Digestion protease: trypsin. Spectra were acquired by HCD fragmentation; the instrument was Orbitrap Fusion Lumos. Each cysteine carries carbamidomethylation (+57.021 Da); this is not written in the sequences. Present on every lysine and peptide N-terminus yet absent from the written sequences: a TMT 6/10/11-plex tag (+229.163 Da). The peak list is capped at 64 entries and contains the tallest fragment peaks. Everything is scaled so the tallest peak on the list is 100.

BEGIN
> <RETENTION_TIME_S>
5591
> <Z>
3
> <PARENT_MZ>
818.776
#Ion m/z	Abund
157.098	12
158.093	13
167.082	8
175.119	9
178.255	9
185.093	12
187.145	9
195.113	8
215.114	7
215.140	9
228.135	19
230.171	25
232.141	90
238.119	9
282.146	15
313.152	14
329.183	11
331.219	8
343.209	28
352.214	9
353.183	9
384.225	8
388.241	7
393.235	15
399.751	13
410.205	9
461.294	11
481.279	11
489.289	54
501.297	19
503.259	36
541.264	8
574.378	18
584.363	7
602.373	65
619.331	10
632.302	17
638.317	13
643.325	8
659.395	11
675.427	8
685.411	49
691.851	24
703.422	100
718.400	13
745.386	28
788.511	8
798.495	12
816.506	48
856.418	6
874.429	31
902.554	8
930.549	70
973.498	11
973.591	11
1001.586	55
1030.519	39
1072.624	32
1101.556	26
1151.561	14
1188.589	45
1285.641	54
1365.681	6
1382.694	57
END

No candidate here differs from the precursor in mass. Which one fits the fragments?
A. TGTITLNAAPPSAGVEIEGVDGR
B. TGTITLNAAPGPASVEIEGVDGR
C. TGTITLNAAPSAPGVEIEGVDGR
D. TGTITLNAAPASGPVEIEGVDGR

(A)

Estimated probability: 0.99
Ion assignments:
  175.119 y1
  232.141 y2
  503.259 y5
  632.302 y6
  745.386 y7
  874.429 y8
  973.498 y9
  1030.519 y10
  1101.556 y11
  1188.589 y12
  1285.641 y13
  643.325 y13++
  1382.694 y14
  691.851 y14++
  331.219 b1
  388.241 b2
  489.289 b3
  602.373 b4
  703.422 b5
  816.506 b6
  930.549 b7
  1001.586 b8
  1072.624 b9
  158.093 y1-NH3
  215.114 y2-NH3
  856.418 y8-H2O
  1365.681 y14-NH3
  584.363 b4-H2O
  685.411 b5-H2O
  798.495 b6-H2O
  461.294 a3
  574.378 a4
  675.427 a5
  788.511 a6
  902.554 a7
  973.591 a8
  157.098 internal-GV
  167.082 internal-PS-H2O
  185.093 internal-PS
  187.145 internal-TI-CO
  195.113 internal-PP
  215.140 internal-TI
  228.135 internal-LN
  282.146 internal-PPS
  313.152 internal-PSAG
  329.183 internal-TLN
  353.183 internal-APPS
  410.205 internal-PPSAG
  541.264 internal-PSAGVE
  230.171 whole tag